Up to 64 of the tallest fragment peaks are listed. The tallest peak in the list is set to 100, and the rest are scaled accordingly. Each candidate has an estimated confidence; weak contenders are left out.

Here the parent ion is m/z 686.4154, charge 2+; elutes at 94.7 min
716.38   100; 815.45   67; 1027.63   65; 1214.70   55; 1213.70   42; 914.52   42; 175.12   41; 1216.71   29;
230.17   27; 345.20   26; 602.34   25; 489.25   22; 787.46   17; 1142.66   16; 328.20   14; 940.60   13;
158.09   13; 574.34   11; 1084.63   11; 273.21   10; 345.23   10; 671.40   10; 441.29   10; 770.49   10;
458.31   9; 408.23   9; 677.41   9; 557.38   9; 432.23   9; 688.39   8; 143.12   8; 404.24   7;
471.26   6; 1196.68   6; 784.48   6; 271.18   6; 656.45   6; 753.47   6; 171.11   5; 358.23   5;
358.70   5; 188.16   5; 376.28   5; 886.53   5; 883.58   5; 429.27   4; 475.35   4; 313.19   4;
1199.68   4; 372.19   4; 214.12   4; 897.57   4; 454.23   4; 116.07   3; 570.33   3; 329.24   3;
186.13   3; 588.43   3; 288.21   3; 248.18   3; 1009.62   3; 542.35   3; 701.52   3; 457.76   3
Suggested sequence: (+229.16)-DSGLNVVIGLR [very high, 99%]
Modified residues: a TMT 6/10/11-plex tag on the N-terminus; Monoisotopic mass: 1370.8085 Da; Protein: Ketol-acid reductoisomerase (NADP(+)) (ilvC, B8FU98); Position in protein: 38-48
Interpreted peaks: 175.12 is y1, 288.21 is y2, 345.23 is y3, 458.31 is y4, 557.38 is y5, 656.45 is y6, 770.49 is y7, 883.58 is y8, 940.60 is y9, 1027.63 is y10, 345.20 is b1, 432.23 is b2, 489.25 is b3, 602.34 is b4, 716.38 is b5, 815.45 is b6, 914.52 is b7, 1084.63 is b9, 158.09 is y1-NH3, 271.18 is y2-NH3, 328.20 is y3-NH3, 441.29 is y4-NH3, 753.47 is y7-NH3, 1009.62 is y10-H2O, 404.24 is a2, 574.34 is a4, 688.39 is a5, 787.46 is a6, 886.53 is a7, 677.41 is prec-H2O++, 143.12 is internal GL-CO, 171.11 is internal GL, 186.13 is internal NV-CO, 214.12 is internal NV, 313.19 is internal NVV, 372.19 is internal SGLN, 230.17 is intact tag

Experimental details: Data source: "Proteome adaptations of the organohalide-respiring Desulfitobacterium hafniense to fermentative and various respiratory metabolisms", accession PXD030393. The sample was obtained from Desulfitobacterium hafniense DCB-2. Sample details: strain: DCB-2; material: cells; extract: OFF-Gel peptide fraction; fraction: 07. The digesting enzyme was trypsin. Recorded with HCD fragmentation (instrument: Orbitrap Fusion Lumos).